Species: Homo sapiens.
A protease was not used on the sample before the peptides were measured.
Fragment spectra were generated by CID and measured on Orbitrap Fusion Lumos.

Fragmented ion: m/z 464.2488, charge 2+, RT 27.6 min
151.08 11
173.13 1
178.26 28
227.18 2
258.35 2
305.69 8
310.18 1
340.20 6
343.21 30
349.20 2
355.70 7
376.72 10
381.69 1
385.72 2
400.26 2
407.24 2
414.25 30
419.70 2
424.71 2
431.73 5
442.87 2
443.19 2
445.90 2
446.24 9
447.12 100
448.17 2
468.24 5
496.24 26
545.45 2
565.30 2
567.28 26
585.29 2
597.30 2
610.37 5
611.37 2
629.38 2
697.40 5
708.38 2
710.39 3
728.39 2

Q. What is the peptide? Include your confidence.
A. ETSPVAPRA
Conf.: 0.98

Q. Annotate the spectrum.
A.
343.21  y3
414.25  y4
496.24  b5-H2O
567.28  b6-H2O
305.69  y6++
340.20  y7-H2O++
610.37  y6
697.40  y7
349.20  y7++
585.29  b6

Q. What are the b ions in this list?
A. b6.

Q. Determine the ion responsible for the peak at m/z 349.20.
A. You are looking at y7++ at m/z 349.20, which corresponds to the last 7 residues (SPVAPRA), charge 2+.

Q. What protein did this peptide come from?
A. Rap guanine nucleotide exchange factor 2 (RAPGEF2, Q9Y4G8), residues 1020 to 1028.